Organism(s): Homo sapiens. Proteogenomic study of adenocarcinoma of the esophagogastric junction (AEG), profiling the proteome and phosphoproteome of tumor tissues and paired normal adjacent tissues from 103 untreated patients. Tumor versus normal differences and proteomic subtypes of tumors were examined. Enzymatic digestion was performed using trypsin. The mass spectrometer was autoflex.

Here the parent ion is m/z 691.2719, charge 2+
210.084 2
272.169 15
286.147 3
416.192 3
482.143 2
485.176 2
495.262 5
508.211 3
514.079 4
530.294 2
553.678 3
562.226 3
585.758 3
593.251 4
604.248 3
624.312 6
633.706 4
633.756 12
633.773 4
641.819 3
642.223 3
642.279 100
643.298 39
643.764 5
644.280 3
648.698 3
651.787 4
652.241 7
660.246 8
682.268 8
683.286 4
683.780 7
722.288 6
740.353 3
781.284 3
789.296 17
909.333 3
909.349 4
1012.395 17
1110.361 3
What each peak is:
642.28	precursor-H3PO4^2
1012.40	b10-H3PO4
789.30	b7
272.17	y2
633.76	y11^2
682.27	precursor-H2O^2
660.25	b6
722.29	y6
624.31	y6-H3PO4
495.26	y5-H3PO4
593.25	y5
286.15	internal-RE
1110.36	b10
416.19	b4
Proposed peptides:
  DSGREDEPGS[Phospho]PR (prob. 0.90)
Modifications: phosphorylation on S10; Elemental formula: C50H81N18O26P; Precursor mass error: -1.1 ppm; Intensity explained: 62%; Organism: Homo sapiens; Observed mass: 1380.529 Da; Residues whose order the peaks leave open: S2-R4, E5-D6, P8-S10, P11-R12